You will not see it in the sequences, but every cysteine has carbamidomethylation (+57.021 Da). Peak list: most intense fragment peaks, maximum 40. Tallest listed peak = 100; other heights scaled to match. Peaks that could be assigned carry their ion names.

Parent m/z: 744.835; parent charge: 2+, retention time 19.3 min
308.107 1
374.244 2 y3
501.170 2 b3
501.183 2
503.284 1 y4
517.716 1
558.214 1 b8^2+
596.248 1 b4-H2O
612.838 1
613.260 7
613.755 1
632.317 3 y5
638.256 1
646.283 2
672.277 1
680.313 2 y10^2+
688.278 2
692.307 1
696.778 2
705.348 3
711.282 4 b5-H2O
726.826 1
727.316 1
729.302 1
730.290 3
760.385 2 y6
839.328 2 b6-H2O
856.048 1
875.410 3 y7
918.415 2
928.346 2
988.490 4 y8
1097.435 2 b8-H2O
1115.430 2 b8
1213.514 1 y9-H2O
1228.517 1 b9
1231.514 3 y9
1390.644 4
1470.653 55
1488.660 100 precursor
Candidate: EKY[Phospho]IDQEELNK - very high
Share of listed intensity explained: 59%
Backbone bonds with an ion: 9 of 10
Precursor neutral mass: 1487.655 Da
Order taken from the database: N10-K11

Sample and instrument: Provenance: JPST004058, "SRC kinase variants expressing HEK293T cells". The specimen is from Homo sapiens. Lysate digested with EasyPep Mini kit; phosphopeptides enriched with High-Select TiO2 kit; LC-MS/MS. Experimental condition: strain: HEK293T; material: cell lysate; extract: TiO2 phosphopeptide enrichment. Proteolysis: trypsin.